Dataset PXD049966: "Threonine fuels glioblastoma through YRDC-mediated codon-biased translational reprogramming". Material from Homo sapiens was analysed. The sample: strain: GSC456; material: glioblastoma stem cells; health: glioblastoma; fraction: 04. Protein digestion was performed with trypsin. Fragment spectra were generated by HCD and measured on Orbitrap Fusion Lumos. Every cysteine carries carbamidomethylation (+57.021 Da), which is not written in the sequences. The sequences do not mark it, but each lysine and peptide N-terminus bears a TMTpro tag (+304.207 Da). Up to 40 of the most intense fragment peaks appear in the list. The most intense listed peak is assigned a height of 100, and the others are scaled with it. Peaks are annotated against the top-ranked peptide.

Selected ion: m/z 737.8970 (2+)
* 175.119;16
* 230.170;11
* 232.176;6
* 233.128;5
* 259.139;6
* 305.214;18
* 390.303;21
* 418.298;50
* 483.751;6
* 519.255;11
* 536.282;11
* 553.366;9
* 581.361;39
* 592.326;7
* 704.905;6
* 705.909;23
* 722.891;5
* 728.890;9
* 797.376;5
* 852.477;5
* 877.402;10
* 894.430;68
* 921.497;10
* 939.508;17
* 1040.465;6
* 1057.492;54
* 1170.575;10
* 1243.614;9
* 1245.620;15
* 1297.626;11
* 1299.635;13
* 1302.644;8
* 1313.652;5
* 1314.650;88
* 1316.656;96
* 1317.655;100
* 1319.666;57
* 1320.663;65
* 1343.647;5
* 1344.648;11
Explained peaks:
mz,ion
894.430,y8
1057.492,y9
418.298,b1
581.361,b2
390.303,a1
305.214,tag ion
939.508,b6
175.119,y1
519.255,y4-NH3
536.282,y4
877.402,y8-NH3
921.497,b6-H2O
728.890,p-H2O++
553.366,a2
1040.465,y9-NH3
259.139,y2-NH3
797.376,y7
852.477,b5
Assignment: LYPSSSPYTR (confidence 0.99)
Mods: only the fixed ones
Theoretical neutral mass: 1473.7788 Da
Error: +0.4 ppm
Cleavages seen: 6 of 9
Source protein: Protein SGT1 homolog (SUGT1, Q9Y2Z0)
Order not fixed by the main ion series: P7-T9